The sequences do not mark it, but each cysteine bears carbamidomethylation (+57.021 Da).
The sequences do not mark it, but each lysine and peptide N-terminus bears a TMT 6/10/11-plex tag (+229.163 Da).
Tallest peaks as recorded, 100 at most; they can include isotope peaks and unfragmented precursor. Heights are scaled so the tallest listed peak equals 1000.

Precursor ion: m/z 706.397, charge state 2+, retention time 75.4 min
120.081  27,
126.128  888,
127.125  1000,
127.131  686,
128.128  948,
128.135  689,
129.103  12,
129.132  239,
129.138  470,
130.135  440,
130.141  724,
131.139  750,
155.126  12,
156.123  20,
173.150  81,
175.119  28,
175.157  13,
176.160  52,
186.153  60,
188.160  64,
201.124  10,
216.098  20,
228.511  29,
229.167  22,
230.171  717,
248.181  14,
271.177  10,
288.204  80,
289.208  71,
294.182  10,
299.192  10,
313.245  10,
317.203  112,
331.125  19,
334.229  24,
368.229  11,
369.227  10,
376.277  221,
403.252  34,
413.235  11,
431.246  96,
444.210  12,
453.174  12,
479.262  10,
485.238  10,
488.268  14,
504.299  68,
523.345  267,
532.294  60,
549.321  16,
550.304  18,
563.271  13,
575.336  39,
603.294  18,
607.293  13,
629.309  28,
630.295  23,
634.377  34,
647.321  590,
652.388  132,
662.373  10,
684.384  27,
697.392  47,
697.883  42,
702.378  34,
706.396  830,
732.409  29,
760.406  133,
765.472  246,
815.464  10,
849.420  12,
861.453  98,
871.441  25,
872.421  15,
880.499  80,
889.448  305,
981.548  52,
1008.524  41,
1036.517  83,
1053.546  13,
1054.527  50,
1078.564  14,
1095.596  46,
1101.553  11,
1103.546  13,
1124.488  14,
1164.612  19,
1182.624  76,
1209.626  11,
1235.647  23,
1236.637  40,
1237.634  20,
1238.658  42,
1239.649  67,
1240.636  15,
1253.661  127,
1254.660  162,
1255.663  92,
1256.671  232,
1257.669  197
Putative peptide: SNTDLEFK
ID confidence: 0.99
PTMs: only the fixed ones
Chemical formula: C57[13C]8H104N12[15N]2O20
Share of listed intensity explained: 84%
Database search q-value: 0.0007
Protein match: Elongation factor 3A (YEF3, P16521)
Location: 642-649
Precursor neutral mass: 1410.779 Da
Cleavage: one end was not made by the enzyme
Residues the ladder does not order: none
Ions assigned: imm F = 120.081, reporter = 126.128, reporter = 127.125, reporter = 127.131, reporter = 128.128, reporter = 128.135, reporter = 129.132, reporter = 129.138, reporter = 130.135, reporter = 130.141, reporter = 131.139, int. NT = 216.098, cleaved tag = 230.171, b1 = 317.203, int. NTD = 331.125, y1 = 376.277, a2 = 403.252, b2-H2O = 413.235, b2 = 431.246, int. NTDL = 444.210, a3 = 504.299, y2 = 523.345, b3 = 532.294, b4-H2O = 629.309, b4-NH3 = 630.295, y3-H2O = 634.377, b4 = 647.321, y3 = 652.388, p-H2O^2 = 697.392, p-NH3^2 = 697.883, p^2 = 706.396, a5 = 732.409, b5 = 760.406, y4 = 765.472, a6 = 861.453, b6-H2O = 871.441, b6-NH3 = 872.421, y5 = 880.499, b6 = 889.448, y6 = 981.548, a7 = 1008.524, b7 = 1036.517, y7-NH3 = 1078.564, y7 = 1095.596

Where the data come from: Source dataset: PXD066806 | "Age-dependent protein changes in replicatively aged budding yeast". The specimen is from Saccharomyces cerevisiae. The study asks which nuclear proteins change in abundance in the earliest stages of replicative aging in budding yeast. Nuclei from young daughter cells (about 0-2 generations) and moderately aged mother cells (about 6-7 generations) from mini-chemostat aging devices were compared by TMT proteomics, with 5 biological replicates per group multiplexed together. The sample: strain: BY4743 (diploid); material: isolated nuclei. Proteins were cut into peptides with trypsin. Instrument used: Q Exactive.